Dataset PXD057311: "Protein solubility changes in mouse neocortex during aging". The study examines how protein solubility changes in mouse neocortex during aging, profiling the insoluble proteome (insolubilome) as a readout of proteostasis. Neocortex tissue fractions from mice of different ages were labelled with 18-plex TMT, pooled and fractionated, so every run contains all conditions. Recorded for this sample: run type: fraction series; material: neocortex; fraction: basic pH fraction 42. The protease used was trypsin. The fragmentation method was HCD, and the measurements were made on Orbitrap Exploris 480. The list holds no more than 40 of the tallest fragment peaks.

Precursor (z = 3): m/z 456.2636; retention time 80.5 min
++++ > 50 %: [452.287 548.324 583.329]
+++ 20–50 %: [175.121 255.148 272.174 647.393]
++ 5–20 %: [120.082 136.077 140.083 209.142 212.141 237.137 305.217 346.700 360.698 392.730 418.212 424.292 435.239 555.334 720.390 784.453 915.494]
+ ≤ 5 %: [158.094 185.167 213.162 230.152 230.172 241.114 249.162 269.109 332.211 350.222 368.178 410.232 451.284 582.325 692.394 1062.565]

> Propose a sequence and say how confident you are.
(tmtpro)-FMHVLYPR
Reliability: 99%
Not ruled out: n/a

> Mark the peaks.
120.082: imm. F, 136.077: imm. Y, 158.094: y1-NH3, 175.121: y1, 185.167: internal-VL-CO, 209.142: internal-HV-CO, 213.162: internal-VL, 237.137: internal-HV, 241.114: internal-MH-CO, 255.148: y2-NH3, 269.109: internal-MH, 272.174: y2, 305.217: intact tag, 350.222: internal-HVL, 360.698: b3^2, 368.178: internal-MHV, 392.730: y6^2, 410.232: b4^2, 418.212: y3-NH3, 424.292: a1, 435.239: y3, 452.287: b1, 548.324: y4, 555.334: a2, 583.329: b2, 647.393: y5, 692.394: a3, 720.390: b3, 784.453: y6, 915.494: y7

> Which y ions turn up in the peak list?
y1, y2, y3, y4, y5, y6 and y7.

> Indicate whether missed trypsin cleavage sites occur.
Missed cleavages: none.

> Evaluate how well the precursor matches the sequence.
m/z (calc) = 456.2590; error = +10.1 ppm.

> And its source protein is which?
Protein YIPF6 (Yipf6, Q8BR70), residues 73 to 80.